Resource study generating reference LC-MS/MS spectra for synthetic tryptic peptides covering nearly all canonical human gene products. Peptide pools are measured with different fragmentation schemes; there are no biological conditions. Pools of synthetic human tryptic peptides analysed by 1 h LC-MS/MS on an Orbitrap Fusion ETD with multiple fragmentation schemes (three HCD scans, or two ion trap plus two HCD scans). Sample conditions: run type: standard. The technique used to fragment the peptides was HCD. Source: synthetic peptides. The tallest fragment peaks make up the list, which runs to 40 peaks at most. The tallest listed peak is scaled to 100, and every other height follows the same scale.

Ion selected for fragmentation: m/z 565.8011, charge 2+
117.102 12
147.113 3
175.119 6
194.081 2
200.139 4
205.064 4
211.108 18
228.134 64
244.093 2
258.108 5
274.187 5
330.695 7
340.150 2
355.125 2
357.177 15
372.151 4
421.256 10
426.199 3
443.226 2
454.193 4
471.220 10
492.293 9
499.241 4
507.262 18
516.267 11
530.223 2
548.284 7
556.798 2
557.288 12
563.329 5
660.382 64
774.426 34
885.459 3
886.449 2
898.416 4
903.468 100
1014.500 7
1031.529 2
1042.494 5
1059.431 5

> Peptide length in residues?
Peptide length = 10 residues.

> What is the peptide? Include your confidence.
VQENPAAFVR
Match confidence: 99%

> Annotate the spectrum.
175.119 -> y1, 274.187 -> y2, 421.256 -> y3, 492.293 -> y4, 563.329 -> y5, 660.382 -> y6, 330.695 -> y6(2+), 774.426 -> y7, 903.468 -> y8, 1031.529 -> y9, 516.267 -> y9(2+), 228.134 -> b2, 357.177 -> b3, 471.220 -> b4, 885.459 -> y8-18, 886.449 -> y8-17, 1014.500 -> y9-17, 507.262 -> y9-18(2+), 211.108 -> b2-17, 340.150 -> b3-17, 454.193 -> b4-17, 200.139 -> a2, 443.226 -> a4, 556.798 -> p-18(2+), 557.288 -> p-17(2+), 244.093 -> internal-EN, 258.108 -> internal-QE, 372.151 -> internal-QEN

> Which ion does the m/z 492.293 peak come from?
The identity of the m/z 492.293 peak is y4: the last 4 residues (AFVR), charge 1+.

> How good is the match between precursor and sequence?
The calculated m/z is 565.8013, so the error is -0.3 ppm.

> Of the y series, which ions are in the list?
y1, y2, y3, y4, y5, y6, y7, y8 and y9.